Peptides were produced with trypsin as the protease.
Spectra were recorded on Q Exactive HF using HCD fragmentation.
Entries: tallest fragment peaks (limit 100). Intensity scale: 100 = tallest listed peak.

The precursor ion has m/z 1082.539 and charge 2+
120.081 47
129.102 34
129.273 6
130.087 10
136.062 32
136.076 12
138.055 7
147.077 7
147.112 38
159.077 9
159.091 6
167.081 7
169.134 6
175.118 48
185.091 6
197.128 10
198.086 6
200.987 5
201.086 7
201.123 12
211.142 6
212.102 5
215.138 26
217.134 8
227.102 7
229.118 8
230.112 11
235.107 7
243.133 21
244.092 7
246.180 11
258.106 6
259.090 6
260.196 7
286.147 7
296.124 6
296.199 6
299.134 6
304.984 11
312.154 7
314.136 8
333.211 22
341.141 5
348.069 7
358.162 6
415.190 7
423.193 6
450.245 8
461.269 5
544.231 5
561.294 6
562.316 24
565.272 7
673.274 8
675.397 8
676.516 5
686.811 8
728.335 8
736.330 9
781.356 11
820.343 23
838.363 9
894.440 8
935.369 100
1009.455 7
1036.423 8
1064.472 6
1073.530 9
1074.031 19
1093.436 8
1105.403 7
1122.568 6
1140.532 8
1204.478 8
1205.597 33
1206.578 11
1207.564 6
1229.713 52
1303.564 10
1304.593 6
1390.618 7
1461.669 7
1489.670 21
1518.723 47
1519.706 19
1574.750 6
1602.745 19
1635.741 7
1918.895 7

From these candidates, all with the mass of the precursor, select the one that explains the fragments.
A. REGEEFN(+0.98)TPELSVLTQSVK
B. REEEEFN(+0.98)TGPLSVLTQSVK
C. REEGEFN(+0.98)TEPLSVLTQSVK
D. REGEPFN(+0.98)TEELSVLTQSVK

Best fit: B

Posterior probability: 99%
Ions assigned:
147.112  y1 +K
246.180  y2 +V
333.211  y3 +S
461.269  y4 +Q
562.316  y5 +T
675.397  y6 +L
1229.713  y12
286.147  b2 +RE
415.190  b3 +E
544.231  b4 +E
673.274  b5 +E
820.343  b6 +F
935.369  b7 +N(+0.98)
1036.423  b8 +T
1093.436  b9 +G
1303.564  b11 +PL
1390.618  b12 +S
1489.670  b13 +V
1602.745  b14 +L
1918.895  b17 +TQS
129.102  y1-H2O
130.087  y1-NH3
736.330  b13-H2O++
1461.669  a13
1574.750  a14
1073.530  p-H2O++
1074.031  p-NH3++
159.077  TG internal
197.128  LT-H2O internal
201.123  LS internal
211.142  PL internal
212.102  TQ-H2O internal
215.138  LT internal
230.112  TQ internal
259.090  EE internal
120.081  F immonium